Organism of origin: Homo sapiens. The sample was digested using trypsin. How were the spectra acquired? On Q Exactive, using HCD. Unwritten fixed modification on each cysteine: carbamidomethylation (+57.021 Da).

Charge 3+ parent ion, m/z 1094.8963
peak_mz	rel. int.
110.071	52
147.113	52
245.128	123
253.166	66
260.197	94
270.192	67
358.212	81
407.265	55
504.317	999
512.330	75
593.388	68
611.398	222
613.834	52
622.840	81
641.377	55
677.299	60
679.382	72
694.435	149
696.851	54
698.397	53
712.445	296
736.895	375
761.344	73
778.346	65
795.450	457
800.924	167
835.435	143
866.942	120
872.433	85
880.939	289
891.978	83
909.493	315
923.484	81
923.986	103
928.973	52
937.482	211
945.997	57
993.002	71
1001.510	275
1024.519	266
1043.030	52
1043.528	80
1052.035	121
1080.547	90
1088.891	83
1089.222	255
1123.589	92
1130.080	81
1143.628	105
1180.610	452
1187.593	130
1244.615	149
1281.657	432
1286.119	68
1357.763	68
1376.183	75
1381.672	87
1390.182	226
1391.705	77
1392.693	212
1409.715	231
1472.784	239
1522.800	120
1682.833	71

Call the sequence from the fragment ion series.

Since the precursor at m/z 1094.8963 has charge 3+, its neutral mass is 3281.667 Da.

Series: y; read from: C-terminus; start: water plus a proton (19.018):
y1 147.113: +128.095 = K
y2 260.197: +113.084 = L/I
y3 407.265: +147.068 = F
y4 504.317: +97.052 = P
y5 641.377: +137.060 = H
y6 698.397: +57.020 = G
y7 795.450: +97.053 = P
y8 909.493: +114.043 = N
y9 1024.519: +115.026 = D
y10 1123.589: +99.070 = V
y11 1180.610: +57.021 = G
y12 1281.657: +101.047 = T
y13 1409.715: +128.058 = Q
y14 1522.800: +113.085 = L/I
y15 1682.833: +160.033 = C(+57.02)
Taking the last y ion from MH+ leaves 1599.84 = a stretch that the mass alone does not identify

The b ions, taken from the N-terminus, build up from a proton (1.007):
b2 270.192: +269.185 = a gap that fits L/I + R (order open)
b4 512.330: +242.138 = a gap that fits E + L/I, or K + N (order open)
b5 611.398: +99.068 = V
b6 712.445: +101.047 = T
b? 1143.628: +431.183 = a stretch that the mass alone does not identify
b? 1357.763: +214.135 = a gap that fits L/I + T (order open)
b? 1472.784: +115.021 = D

Joining the ladders at b 1472.784 and y 1682.833: 128.06 = Q

Partial sequence: [269.185 Da][242.138 Da]VT[431.183 Da][214.135 Da]DQCLQTGVDNPGHPFLK. Each L may be isoleucine.

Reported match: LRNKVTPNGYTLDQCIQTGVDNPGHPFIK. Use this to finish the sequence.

The gap of 269.185 is LR, calculated 269.185.
The gap of 242.138 is NK, calculated 242.138.
The gap of 431.183 is PNGY, calculated 431.180.
The gap of 214.135 is TL, calculated 214.132.
The peptide's calculated mass is 3281.662 Da.

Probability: 0.99
Fragment matches: 504.32 -> y4 | 795.45 -> y7 | 1180.61 -> y11 | 1281.66 -> y12 | 736.90 -> b13++ | 909.49 -> y8 | 712.45 -> b6 | 880.94 -> b15++ | 1001.51 -> b17++ | 1024.52 -> y9 | 1089.22 -> prec-NH3+++ | 1472.78 -> b13 | 1409.72 -> y13 | 1390.18 -> b25++ | 611.40 -> b5 | 1392.69 -> y13-NH3 | 937.48 -> b16++ | 800.92 -> b14++ | 694.44 -> b6-H2O | 1244.62 -> b22++ | 1187.59 -> b21++ | 245.13 -> int. PF | 1052.04 -> b18++ | 1522.80 -> y14 | 1143.63 -> b10 | 260.20 -> y2 | 1123.59 -> y10 | 1080.55 -> b19++ | 1381.67 -> b25-NH3++ | 872.43 -> b15-NH3++ | 1088.89 -> prec-H2O+++ | 1130.08 -> b20++ | 358.21 -> int. PFI | 622.84 -> b11++ | 1043.53 -> b18-NH3++ | 1391.71 -> y13-H2O | 512.33 -> b4 | 679.38 -> b12++ | 993.00 -> b17-NH3++ | 1682.83 -> y15 | 1357.76 -> b12 | 593.39 -> b5-H2O | 1286.12 -> y23++ | 270.19 -> b2 | 253.17 -> b2-NH3 | 407.27 -> y3 | 641.38 -> y5 | 696.85 -> y13-NH3++ | 698.40 -> y6 | 613.83 -> b11-H2O++ | 1043.03 -> b18-H2O++ | 147.11 -> y1 | 110.07 -> immonium H | 928.97 -> b16-NH3++